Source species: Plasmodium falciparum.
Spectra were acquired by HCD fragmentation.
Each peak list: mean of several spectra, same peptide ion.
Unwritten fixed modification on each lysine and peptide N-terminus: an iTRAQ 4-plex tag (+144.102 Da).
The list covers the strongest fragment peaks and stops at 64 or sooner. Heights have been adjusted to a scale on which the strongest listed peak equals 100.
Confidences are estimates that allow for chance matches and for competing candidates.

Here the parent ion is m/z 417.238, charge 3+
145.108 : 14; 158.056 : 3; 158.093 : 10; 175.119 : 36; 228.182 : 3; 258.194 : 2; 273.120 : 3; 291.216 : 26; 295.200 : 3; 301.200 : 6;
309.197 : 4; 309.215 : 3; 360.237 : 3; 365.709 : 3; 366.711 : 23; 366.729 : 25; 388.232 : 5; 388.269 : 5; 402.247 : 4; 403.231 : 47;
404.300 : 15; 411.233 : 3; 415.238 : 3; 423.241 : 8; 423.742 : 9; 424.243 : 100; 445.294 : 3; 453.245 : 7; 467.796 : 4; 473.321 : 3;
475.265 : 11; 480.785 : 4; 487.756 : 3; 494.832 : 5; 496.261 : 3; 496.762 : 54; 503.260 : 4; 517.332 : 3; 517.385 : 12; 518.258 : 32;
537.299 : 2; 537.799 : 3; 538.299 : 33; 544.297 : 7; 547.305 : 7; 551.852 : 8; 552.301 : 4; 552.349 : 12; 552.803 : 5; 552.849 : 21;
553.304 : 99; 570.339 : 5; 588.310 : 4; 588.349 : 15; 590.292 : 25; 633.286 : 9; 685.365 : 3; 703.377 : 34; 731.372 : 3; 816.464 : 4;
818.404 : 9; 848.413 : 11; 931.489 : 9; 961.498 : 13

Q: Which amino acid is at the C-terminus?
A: Arginine, written R.

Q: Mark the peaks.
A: 424.243 b5++, 496.762 y7++, 403.231 y3+, 175.119 y1+, 538.299 b7++, 518.258 y4+, 590.292 int SKDD, 366.729 b4++, 145.108 intact tag, 475.265 int SKD, 158.093 y1-NH3+, 633.286 y5+, 453.245 y6++, 388.232 int KD, 503.260 int KDD, 480.785 b6++, 411.233 precursor-H2O+++, 415.238 b5-H2O++, 487.756 y7-H2O++, 309.215 b3++, 273.120 y2-NH3+, 360.237 int SK, 258.194 b1+

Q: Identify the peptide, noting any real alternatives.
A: {"LSKDDIDR": "99%"}

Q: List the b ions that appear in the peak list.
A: b1, b3, b4, b5, b6 and b7.

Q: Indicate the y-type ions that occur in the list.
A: y1, y3, y4, y5, y6 and y7.

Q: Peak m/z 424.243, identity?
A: At m/z 424.243: b5++, corresponding to the first 5 residues (LSKDD), charge 2+.